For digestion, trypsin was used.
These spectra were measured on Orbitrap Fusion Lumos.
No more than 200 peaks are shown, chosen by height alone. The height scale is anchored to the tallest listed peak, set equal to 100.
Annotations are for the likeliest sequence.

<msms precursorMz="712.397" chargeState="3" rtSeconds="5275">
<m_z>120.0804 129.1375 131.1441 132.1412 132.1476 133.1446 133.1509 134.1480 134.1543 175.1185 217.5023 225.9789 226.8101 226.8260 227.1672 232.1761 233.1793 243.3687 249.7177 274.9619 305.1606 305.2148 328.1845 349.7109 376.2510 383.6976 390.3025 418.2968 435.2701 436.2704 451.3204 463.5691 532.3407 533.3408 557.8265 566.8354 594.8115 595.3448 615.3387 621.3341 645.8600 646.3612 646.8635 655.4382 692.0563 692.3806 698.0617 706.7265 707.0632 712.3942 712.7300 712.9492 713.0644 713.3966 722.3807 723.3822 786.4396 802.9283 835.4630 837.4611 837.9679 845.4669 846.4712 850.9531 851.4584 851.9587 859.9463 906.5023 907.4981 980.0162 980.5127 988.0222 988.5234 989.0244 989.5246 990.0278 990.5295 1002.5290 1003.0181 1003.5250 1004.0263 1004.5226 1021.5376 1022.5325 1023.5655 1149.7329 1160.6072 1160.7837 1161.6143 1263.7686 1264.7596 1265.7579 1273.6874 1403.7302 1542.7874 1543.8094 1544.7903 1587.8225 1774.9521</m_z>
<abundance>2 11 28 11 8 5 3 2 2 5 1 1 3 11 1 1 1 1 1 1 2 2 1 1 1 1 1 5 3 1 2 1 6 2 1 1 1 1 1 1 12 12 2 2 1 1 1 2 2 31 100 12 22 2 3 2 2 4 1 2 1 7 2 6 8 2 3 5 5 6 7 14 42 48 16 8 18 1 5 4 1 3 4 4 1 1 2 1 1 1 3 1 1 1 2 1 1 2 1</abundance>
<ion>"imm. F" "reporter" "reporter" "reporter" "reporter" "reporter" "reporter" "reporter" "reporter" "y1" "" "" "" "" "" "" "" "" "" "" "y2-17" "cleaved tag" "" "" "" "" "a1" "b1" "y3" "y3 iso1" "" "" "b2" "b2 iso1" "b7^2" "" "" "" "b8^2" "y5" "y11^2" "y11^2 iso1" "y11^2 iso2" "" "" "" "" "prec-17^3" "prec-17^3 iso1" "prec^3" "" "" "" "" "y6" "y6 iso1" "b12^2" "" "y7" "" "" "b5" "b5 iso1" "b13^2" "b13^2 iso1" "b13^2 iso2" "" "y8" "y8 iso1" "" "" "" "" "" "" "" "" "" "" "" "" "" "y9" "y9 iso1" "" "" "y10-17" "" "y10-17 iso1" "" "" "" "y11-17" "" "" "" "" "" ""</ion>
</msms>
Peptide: (tmtpro)-LNPSEIRDALTGELFR (firm, 99%)
Chemical formula: C88[13C]7H156N24[15N]2O29; Calculated mass: 2134.1707 Da; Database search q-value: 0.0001; Precursor neutral mass: 2134.169 Da; Order not shown by the fragments: P3-E5, I6-R7, L14-F15